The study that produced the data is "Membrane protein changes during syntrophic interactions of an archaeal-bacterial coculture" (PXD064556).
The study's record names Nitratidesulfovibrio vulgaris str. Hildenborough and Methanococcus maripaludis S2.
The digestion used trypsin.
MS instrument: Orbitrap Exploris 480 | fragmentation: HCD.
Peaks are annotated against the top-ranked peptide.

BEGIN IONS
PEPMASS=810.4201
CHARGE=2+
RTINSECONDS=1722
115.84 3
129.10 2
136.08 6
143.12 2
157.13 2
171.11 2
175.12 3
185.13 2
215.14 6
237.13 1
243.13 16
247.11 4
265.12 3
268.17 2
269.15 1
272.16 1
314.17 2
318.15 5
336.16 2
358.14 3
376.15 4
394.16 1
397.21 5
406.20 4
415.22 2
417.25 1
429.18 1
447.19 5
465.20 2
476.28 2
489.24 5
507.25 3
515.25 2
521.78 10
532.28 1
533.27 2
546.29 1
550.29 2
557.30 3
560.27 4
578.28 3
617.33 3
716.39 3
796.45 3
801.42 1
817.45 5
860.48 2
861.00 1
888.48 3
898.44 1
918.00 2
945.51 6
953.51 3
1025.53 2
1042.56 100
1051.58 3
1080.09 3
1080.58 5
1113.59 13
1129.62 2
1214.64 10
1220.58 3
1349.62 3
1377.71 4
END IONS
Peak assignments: 136.08 -> imm. Y, 143.12 -> int(VA-CO), 171.11 -> int(VA), 175.12 -> y1, 215.14 -> a2, 237.13 -> int(YT-CO), 243.13 -> b2, 247.11 -> int(YT-H2O), 265.12 -> int(YT), 272.16 -> int(ATV), 314.17 -> int(AEL), 318.15 -> int(YTA-H2O), 336.16 -> int(YTA), 376.15 -> int(EYT-H2O), 394.16 -> int(EYT), 406.20 -> b3, 417.25 -> y3, 465.20 -> int(EYTA), 489.24 -> b4-H2O, 507.25 -> b4, 521.78 -> y10++, 546.29 -> y4, 550.29 -> a5, 557.30 -> y11++, 560.27 -> b5-H2O, 578.28 -> b5, 617.33 -> y5, 716.39 -> y6, 801.42 -> precursor-H2O++, 817.45 -> y7, 888.48 -> y8, 945.51 -> y9, 1025.53 -> y10-NH3, 1042.56 -> y10, 1113.59 -> y11, 1214.64 -> y12, 1377.71 -> y13
Match: LEYTAPGATVAELER
Est. probability: 99%
Could also be: nothing close
Theoretical neutral mass: 1618.8203 Da; Mass error: +3.3 ppm; Matched intensity: 79%; Cleavages seen: 12 of 14; Taxon: Nitratidesulfovibrio vulgaris